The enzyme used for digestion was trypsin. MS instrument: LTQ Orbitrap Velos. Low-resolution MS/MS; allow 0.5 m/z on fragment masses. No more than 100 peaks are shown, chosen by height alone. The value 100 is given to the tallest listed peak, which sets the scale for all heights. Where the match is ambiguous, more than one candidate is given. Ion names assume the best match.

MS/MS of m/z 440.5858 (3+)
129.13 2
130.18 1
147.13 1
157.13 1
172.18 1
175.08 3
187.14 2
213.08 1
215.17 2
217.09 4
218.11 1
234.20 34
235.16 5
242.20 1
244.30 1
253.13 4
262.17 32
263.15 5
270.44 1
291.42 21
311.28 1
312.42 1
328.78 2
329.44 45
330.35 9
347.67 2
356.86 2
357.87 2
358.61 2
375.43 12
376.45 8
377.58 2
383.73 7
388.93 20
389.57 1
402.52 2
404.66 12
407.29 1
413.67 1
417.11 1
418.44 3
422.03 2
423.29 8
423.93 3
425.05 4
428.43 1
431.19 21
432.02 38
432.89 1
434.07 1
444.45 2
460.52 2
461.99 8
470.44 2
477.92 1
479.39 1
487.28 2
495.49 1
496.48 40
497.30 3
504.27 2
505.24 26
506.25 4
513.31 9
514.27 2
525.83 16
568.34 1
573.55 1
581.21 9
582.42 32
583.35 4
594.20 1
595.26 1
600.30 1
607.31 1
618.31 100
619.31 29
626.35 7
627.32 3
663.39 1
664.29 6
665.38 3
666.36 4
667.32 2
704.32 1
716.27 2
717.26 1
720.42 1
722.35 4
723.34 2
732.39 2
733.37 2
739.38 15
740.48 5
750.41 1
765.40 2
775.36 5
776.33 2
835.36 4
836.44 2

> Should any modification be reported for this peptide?
None to report.

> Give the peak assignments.
mz,ion
175.08,y1+ +R
581.21,y5+
291.42,y5++
347.67,y6++ +I
404.66,y7++ +I
525.83,y9++ +KD
582.42,y10++ +I
513.31,b5+
626.35,b6+ +I
739.38,b7+ +I
496.48,b9++ +HD
514.27,b5+ isotope
627.32,b6+ isotope
740.48,b7+ isotope

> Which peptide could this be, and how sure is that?
GVIKDIIHDPGR (99%)

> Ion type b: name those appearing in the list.
b5, b6, b7 and b9.

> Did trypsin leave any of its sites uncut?
It contains 1, located after K4.